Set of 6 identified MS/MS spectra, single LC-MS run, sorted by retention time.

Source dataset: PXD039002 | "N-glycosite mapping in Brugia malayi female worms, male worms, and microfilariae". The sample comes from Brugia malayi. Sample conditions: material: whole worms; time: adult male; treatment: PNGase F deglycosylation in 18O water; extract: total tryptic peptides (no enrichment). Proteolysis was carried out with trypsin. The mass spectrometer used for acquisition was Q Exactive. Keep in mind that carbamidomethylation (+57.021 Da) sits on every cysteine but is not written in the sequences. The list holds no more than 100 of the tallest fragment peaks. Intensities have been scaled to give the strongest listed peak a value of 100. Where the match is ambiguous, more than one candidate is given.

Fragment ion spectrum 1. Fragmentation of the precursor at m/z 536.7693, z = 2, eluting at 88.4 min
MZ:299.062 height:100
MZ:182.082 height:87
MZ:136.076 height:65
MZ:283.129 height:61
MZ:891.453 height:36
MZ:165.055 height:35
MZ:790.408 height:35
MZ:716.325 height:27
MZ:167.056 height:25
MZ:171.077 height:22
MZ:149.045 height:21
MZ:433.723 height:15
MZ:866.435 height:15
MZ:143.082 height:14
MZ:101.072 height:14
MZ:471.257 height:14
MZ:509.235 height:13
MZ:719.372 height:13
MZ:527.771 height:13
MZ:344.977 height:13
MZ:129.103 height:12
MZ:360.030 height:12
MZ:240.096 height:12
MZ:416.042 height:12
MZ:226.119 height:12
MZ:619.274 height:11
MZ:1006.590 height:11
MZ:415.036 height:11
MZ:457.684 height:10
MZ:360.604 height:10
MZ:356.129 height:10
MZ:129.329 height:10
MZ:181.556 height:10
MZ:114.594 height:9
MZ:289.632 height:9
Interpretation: LPQPPEGATY, strong
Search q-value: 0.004
Order taken from the database: L1-G7
Peaks accounted for: 182.082 is y1 | 283.129 is y2 | 719.372 is b7 | 790.408 is b8 | 891.453 is b9 | 619.274 is y6-H2O | 716.325 is y7-H2O | 527.771 is parent-H2O++ | 226.119 is int(PQ) | 101.072 is immonium Q | 136.076 is immonium Y

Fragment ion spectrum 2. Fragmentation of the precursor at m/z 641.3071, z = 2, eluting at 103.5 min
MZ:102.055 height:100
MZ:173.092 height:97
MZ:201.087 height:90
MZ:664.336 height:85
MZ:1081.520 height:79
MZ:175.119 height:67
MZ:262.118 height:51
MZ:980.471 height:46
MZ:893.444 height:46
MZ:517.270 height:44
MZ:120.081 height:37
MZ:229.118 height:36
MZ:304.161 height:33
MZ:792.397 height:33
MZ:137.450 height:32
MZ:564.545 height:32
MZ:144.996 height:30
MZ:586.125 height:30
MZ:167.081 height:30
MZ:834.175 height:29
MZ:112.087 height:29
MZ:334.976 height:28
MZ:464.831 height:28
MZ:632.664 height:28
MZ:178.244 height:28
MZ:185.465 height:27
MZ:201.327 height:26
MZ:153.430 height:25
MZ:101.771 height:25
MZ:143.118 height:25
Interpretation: AETSTQFNVER, very strong
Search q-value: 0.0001
Order taken from the database: A1-E2, N8-V9
Peaks accounted for: 175.119 is y1 | 304.161 is y2 | 517.270 is y4 | 664.336 is y5 | 792.397 is y6 | 893.444 is y7 | 980.471 is y8 | 1081.520 is y9 | 201.087 is b2 | 173.092 is a2 | 229.118 is int(VE) | 262.118 is int(FN) | 102.055 is immonium E | 112.087 is immonium R-NH3 | 120.081 is immonium F

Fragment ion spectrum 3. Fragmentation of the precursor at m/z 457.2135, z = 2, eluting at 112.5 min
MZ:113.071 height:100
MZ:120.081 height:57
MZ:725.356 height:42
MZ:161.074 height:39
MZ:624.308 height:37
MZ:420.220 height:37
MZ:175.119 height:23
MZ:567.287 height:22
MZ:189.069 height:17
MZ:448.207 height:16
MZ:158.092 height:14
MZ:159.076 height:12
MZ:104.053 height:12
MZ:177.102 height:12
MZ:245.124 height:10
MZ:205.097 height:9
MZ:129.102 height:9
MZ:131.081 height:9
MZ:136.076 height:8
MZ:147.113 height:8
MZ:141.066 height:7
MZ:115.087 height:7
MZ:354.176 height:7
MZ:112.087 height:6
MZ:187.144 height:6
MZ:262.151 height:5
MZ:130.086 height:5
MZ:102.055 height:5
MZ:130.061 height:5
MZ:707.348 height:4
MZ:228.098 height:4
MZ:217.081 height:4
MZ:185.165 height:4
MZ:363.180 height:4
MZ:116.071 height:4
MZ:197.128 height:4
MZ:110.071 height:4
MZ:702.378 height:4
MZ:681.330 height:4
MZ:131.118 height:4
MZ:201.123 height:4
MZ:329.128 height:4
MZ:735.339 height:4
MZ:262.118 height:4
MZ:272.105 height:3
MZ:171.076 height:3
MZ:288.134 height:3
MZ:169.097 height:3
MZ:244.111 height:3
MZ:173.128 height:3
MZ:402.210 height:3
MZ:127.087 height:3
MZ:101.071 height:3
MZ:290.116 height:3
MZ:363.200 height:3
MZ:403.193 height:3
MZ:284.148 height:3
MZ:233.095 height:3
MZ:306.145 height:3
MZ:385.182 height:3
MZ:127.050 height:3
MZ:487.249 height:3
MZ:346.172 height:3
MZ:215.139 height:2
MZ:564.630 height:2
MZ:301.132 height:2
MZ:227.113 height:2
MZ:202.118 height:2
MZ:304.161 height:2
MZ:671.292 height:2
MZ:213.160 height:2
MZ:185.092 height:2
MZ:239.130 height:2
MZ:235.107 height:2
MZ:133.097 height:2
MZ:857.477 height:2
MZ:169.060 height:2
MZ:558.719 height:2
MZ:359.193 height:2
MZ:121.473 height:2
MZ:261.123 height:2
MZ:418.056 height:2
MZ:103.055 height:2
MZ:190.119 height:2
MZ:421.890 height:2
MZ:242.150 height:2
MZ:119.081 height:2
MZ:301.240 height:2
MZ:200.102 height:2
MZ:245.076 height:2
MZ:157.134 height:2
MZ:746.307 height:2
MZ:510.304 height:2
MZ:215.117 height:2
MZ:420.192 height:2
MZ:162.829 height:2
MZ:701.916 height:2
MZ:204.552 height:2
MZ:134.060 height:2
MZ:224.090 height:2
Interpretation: GMTGFGTSR, very strong
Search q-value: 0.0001
Order taken from the database: G1-M2
Peaks accounted for: 175.119 is y1 | 262.151 is y2 | 363.200 is y3 | 420.220 is y4 | 567.287 is y5 | 284.148 is y5++ | 624.308 is y6 | 725.356 is y7 | 363.180 is y7++ | 189.069 is b2 | 290.116 is b3 | 158.092 is y1-NH3 | 245.124 is y2-NH3 | 346.172 is y3-NH3 | 402.210 is y4-H2O | 403.193 is y4-NH3 | 707.348 is y7-H2O | 354.176 is y7-H2O++ | 420.192 is y8-NH3++ | 272.105 is b3-H2O | 329.128 is b4-H2O | 161.074 is a2 | 262.118 is a3 | 448.207 is parent-H2O++ | 131.081 is int(TG-CO) | 141.066 is int(TG-H2O) | 159.076 is int(TG) | 177.102 is int(GF-CO) | 205.097 is int(GF) | 233.095 is int(MT) | 288.134 is int(TGF-H2O) | 306.145 is int(TGF) | 104.053 is immonium M | 112.087 is immonium R-NH3 | 120.081 is immonium F

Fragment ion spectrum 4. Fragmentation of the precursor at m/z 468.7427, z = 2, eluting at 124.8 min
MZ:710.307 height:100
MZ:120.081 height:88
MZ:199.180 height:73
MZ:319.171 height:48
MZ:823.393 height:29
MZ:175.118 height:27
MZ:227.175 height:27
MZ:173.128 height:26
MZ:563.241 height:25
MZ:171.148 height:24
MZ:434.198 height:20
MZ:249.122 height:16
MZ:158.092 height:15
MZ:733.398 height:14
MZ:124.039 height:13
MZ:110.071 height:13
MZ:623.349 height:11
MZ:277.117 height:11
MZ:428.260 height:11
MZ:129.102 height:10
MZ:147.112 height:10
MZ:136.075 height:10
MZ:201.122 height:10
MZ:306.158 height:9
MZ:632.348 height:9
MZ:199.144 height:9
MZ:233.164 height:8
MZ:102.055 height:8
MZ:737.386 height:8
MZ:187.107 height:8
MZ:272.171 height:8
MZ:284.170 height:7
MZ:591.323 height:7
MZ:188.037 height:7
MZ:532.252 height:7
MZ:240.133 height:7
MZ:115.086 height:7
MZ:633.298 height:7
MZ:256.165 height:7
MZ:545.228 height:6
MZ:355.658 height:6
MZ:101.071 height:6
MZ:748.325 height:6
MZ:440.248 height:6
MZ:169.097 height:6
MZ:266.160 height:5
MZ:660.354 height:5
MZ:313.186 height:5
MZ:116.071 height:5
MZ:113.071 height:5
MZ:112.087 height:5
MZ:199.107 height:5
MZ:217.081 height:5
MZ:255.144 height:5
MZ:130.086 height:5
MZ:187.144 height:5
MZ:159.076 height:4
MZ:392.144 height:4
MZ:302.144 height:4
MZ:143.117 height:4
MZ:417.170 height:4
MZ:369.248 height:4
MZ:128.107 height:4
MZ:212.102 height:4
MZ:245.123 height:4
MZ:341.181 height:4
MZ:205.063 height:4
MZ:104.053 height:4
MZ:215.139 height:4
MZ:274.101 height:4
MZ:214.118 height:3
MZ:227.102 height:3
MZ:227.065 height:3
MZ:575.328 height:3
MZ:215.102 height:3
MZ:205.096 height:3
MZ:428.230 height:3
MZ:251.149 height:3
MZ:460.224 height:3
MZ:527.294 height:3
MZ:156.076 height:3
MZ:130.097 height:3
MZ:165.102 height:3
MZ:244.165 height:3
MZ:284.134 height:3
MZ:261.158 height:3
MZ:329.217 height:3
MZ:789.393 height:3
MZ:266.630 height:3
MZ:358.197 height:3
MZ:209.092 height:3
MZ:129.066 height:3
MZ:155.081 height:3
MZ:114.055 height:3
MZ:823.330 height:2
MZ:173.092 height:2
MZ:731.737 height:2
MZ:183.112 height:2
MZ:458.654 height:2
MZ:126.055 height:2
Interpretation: ILFEDGSR, very strong
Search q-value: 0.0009
Order taken from the database: G6-S7
Peaks accounted for: 175.118 is y1 | 319.171 is y3 | 434.198 is y4 | 563.241 is y5 | 710.307 is y6 | 355.658 is y6++ | 823.393 is y7 | 227.175 is b2 | 158.092 is y1-NH3 | 245.123 is y2-NH3 | 302.144 is y3-NH3 | 417.170 is y4-NH3 | 209.092 is y4-NH3++ | 545.228 is y5-H2O | 199.180 is a2 | 460.224 is parent-NH3++ | 233.164 is int(LF-CO) | 249.122 is int(FE-CO) | 261.158 is int(LF) | 277.117 is int(FE) | 392.144 is int(FED) | 102.055 is immonium E | 112.087 is immonium R-NH3 | 120.081 is immonium F

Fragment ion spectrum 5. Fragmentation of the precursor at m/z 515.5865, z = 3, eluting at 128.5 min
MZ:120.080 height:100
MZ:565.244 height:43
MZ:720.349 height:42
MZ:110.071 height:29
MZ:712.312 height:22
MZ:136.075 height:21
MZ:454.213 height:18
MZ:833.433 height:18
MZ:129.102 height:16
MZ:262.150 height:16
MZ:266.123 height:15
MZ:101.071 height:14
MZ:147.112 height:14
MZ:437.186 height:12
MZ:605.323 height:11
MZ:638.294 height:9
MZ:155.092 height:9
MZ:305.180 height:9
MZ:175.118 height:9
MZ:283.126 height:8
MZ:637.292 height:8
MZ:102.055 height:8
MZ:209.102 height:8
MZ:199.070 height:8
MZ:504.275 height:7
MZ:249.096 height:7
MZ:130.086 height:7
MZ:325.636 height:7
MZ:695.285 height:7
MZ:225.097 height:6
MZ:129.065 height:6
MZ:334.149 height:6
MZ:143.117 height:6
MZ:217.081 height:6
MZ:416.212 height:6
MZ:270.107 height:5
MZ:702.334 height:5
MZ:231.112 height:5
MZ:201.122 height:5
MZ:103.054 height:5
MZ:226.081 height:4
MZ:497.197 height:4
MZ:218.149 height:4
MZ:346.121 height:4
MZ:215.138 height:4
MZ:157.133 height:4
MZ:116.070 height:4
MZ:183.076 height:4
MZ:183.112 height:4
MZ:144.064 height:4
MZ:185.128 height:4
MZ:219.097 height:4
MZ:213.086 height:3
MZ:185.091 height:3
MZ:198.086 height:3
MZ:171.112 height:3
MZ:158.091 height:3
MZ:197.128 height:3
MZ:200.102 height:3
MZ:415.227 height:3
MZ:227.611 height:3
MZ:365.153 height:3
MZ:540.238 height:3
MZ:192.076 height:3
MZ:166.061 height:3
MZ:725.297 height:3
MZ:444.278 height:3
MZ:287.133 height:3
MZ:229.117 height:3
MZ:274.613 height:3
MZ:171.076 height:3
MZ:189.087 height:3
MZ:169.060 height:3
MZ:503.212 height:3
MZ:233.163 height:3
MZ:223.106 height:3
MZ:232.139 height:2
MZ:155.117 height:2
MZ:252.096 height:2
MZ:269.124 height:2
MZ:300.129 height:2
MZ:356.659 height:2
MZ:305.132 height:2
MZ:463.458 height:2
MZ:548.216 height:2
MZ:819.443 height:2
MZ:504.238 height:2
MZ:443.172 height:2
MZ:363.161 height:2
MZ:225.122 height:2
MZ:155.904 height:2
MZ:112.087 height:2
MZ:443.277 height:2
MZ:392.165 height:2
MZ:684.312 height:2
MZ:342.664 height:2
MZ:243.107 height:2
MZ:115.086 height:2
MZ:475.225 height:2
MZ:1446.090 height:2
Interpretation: HQGNQFIDTAQSAK, very strong
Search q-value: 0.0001
Order taken from the database: H1-Q2, G3-N4, A10-Q11
Peaks accounted for: 147.112 is y1 | 218.149 is y2 | 305.180 is y3 | 504.275 is y5 | 605.323 is y6 | 720.349 is y7 | 833.433 is y8 | 266.123 is b2 | 437.186 is b4 | 219.097 is b4++ | 565.244 is b5 | 283.126 is b5++ | 712.312 is b6 | 356.659 is b6++ | 129.102 is y1-H2O | 130.086 is y1-NH3 | 201.122 is y2-NH3 | 415.227 is y4-H2O | 416.212 is y4-NH3 | 702.334 is y7-H2O | 249.096 is b2-NH3 | 305.132 is b3-H2O | 548.216 is b5-NH3 | 274.613 is b5-NH3++ | 695.285 is b6-NH3 | 684.312 is a6 | 189.087 is int(DT-CO) | 199.070 is int(DT-H2O) | 200.102 is int(AQ) | 217.081 is int(DT) | 229.117 is int(ID) | 243.107 is int(NQ) | 269.124 is int(AQS-H2O) | 287.133 is int(AQS) | 300.129 is int(QGN) | 101.071 is immonium Q | 110.071 is immonium H | 120.080 is immonium F

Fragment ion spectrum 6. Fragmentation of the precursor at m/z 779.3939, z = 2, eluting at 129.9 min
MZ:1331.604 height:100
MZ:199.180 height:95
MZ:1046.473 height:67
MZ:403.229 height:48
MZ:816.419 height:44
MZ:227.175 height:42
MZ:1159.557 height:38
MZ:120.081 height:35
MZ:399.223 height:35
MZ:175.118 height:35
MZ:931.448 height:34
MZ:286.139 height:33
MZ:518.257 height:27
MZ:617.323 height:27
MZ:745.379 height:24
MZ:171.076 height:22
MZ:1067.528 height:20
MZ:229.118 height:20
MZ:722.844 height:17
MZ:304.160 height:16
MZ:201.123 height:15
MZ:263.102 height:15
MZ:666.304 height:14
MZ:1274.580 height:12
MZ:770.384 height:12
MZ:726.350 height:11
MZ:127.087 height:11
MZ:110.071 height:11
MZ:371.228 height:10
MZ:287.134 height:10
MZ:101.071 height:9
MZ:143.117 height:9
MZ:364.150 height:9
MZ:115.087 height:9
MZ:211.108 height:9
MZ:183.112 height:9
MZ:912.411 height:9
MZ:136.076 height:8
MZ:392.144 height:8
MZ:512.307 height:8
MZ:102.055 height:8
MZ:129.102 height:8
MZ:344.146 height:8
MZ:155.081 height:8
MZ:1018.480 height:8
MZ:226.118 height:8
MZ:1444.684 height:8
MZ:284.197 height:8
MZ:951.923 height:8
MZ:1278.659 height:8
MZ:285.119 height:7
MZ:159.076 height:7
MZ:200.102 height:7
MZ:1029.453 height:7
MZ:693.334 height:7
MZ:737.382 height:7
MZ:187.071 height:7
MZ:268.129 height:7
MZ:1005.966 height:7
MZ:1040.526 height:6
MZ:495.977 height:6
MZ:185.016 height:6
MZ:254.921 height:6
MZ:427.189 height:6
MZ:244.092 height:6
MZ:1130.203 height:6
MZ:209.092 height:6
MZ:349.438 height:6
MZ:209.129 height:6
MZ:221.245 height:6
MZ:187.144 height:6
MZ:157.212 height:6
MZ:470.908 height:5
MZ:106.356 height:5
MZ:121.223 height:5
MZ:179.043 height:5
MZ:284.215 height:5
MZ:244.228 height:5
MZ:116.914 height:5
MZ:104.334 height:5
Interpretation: LLGDLDDAQVDVER, very strong
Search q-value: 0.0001
Order taken from the database: none
Peaks accounted for: 175.118 is y1 | 304.160 is y2 | 403.229 is y3 | 518.257 is y4 | 617.323 is y5 | 745.379 is y6 | 816.419 is y7 | 931.448 is y8 | 1046.473 is y9 | 1159.557 is y10 | 1274.580 is y11 | 1331.604 is y12 | 666.304 is y12++ | 1444.684 is y13 | 722.844 is y13++ | 227.175 is b2 | 284.197 is b3 | 399.223 is b4 | 512.307 is b5 | 1040.526 is b10 | 287.134 is y2-NH3 | 1029.453 is y9-NH3 | 199.180 is a2 | 371.228 is a4 | 770.384 is parent-H2O++ | 159.076 is int(DA-CO) | 187.071 is int(DA) | 200.102 is int(AQ) | 201.123 is int(DL-CO) | 229.118 is int(DL) | 286.139 is int(LGD) | 344.146 is int(DLD) | 101.071 is immonium Q | 102.055 is immonium E